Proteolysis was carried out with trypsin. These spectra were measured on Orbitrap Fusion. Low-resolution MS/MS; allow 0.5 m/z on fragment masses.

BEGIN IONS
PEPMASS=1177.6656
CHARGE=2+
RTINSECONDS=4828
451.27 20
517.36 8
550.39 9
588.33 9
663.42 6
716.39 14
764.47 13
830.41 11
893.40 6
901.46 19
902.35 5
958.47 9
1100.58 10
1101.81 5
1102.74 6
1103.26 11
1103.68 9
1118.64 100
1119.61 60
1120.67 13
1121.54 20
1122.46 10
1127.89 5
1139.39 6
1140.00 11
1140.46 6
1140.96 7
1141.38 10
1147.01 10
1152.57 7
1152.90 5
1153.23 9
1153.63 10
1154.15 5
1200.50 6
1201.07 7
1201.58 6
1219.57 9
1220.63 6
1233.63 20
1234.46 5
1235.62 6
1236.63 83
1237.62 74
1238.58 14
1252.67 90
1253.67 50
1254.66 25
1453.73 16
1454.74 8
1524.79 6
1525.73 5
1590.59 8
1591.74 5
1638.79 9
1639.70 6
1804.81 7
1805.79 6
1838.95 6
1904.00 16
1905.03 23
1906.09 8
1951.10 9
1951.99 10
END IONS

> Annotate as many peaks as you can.
451.27 is y1, 517.36 is b2, 550.39 is y2, 588.33 is b3, 663.42 is y3, 716.39 is b4, 764.47 is y4, 830.41 is b5, 893.40 is y5, 901.46 is b6, 902.35 is b6 13C, 958.47 is b7, 1100.58 is y7-H2O, 1103.68 is b8-H2O, 1118.64 is y7, 1119.61 is y7 13C, 1121.54 is b8, 1122.46 is b8 13C, 1219.57 is b9-NH3, 1220.63 is b9-NH3 13C, 1233.63 is y8, 1234.46 is y8 13C, 1236.63 is b9, 1237.62 is b9 13C, 1453.73 is y10, 1454.74 is y10 13C, 1524.79 is y11, 1525.73 is y11 13C, 1638.79 is y12, 1639.70 is y12 13C, 1804.81 is b14, 1805.79 is b14 13C, 1904.00 is b15, 1951.10 is y15, 1951.99 is y15 13C

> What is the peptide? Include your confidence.
[TMTpro]-VLAQNAGYDPQETLVK[TMTpro], very high, 99%

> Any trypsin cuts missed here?
No missed cleavages.

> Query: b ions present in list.
b2, b3, b4, b5, b6, b7, b8, b9, b14 and b15.

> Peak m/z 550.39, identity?
The peak at m/z 550.39 belongs to y2, i.e. the last 2 residues (VK), charge 1+.

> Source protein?
Chaperonin containing TCP1 subunit 6B (CCT6B, A0A1D5QC11), residues 450 to 465; the same sequence is also encoded elsewhere (other genes: 1).